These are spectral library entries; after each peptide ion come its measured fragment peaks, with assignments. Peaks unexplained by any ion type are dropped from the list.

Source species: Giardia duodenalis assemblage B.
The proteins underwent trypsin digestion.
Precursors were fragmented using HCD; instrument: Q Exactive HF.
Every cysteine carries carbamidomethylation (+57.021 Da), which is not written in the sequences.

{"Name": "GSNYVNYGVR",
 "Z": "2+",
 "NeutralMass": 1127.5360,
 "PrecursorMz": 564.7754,
 "mz_values": [87.056, 117.066, 127.051, 136.075, 145.061, 175.119, 241.093, 259.102, 274.187, 331.208, 394.172, 422.167, 494.275, 591.286, 608.315, 707.383, 870.447, 984.483],
 "intensity_values": [75, 12, 7, 22, 11, 37, 11, 19, 5, 21, 12, 9, 25, 12, 100, 98, 34, 8],
 "assignment": ["N immonium", "a2", "b2-18", "Y immonium", "b2", "y1", "b3-18", "b3", "y2", "y3", "a4", "b4", "y4", "y5-17", "y5", "y6", "y7", "y8"]}
Posterior probability: 99%

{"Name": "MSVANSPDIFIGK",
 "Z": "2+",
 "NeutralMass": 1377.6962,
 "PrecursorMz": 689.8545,
 "mz_values": [104.053, 120.081, 129.102, 130.087, 143.118, 147.113, 171.113, 187.108, 191.084, 201.069, 204.134, 213.087, 219.080, 258.144, 300.137, 317.217, 318.148, 326.170, 464.287, 473.242, 577.374, 789.452, 876.483, 990.525, 1061.563],
 "intensity_values": [61, 80, 100, 19, 40, 34, 32, 30, 33, 52, 66, 20, 65, 19, 92, 29, 36, 19, 46, 16, 22, 85, 44, 44, 60],
 "assignment": ["M immonium", "F immonium", "y1-18", "y1-17", "internal-VA-28", "y1", "internal-VA", "y2-17", "a2", "b2-18", "y2", "internal-PD", "b2", "internal-SVA", "b3-18", "y3", "b3", "internal-PDI", "y4", "internal-PDIF", "y5", "y7", "y8", "y9", "y10"]}
Posterior probability: 99%

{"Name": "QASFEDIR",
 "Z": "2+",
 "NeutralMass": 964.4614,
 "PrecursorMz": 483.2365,
 "mz_values": [84.045, 86.097, 101.072, 120.081, 172.108, 175.119, 182.093, 183.077, 200.103, 201.124, 207.113, 229.118, 235.107, 249.123, 269.124, 271.176, 277.117, 288.203, 403.231, 474.239, 532.273, 660.264, 679.337, 766.378, 837.402],
 "intensity_values": [9, 45, 11, 48, 12, 25, 15, 6, 9, 7, 21, 3, 6, 3, 4, 5, 3, 100, 11, 3, 25, 16, 8, 18, 4],
 "assignment": ["E-18 immonium", "L/I immonium", "a1", "F immonium", "a2", "y1", "b2-18", "b2-17", "b2", "internal-DI-28", "internal-SF-28", "internal-DI", "internal-SF", "internal-FE-28", "b3-18", "y2-17", "internal-FE", "y2", "y3", "parent-18(2+)", "y4", "b6-18", "y5", "y6", "y7"]}
Posterior probability: 99%

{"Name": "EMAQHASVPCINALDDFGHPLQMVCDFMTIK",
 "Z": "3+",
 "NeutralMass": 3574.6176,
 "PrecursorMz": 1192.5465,
 "mz_values": [258.090, 260.196, 261.091, 314.117, 361.244, 371.174, 395.203, 460.181, 485.217, 492.285, 556.254, 579.234, 597.245, 639.354, 650.271, 668.281, 737.302, 754.386, 755.310, 826.384, 836.370, 854.381, 912.440, 914.410, 1013.475, 1047.463, 1144.516, 1186.532, 1272.581, 1353.119, 1361.616, 1385.665, 1411.643, 1454.667, 1469.128, 1482.713, 1490.184, 1490.682, 1619.753, 1637.741, 1676.798, 1752.766, 1823.876, 1938.873, 1956.869],
 "intensity_values": [9, 15, 7, 7, 23, 8, 6, 6, 9, 12, 11, 18, 36, 35, 16, 57, 30, 6, 31, 9, 86, 75, 10, 18, 12, 11, 18, 11, 11, 10, 64, 6, 16, 13, 7, 100, 13, 26, 8, 6, 10, 7, 9, 9, 7],
 "assignment": ["internal-PC", "y2", "b2", "b3-18", "y3", "internal-PCI", "internal-HASV", "b4", "internal-PCIN", "y4", "internal-PCINA", "b5-18", "b5", "y5", "b6-18", "b6", "b7-18", "y6", "b7", "a8", "b8-18", "b8", "y15(2+)", "y7", "y8", "b19(2+)", "y9", "parent-18(3+)", "y10", "y23-17(2+)", "y23(2+)", "y11", "b25(2+)", "y25(2+)", "b26(2+)", "y12", "y26(2+)", "y26(2+) iso1", "y13", "b15", "y14", "b16", "y15", "y16", "b18"]}
Posterior probability: 99%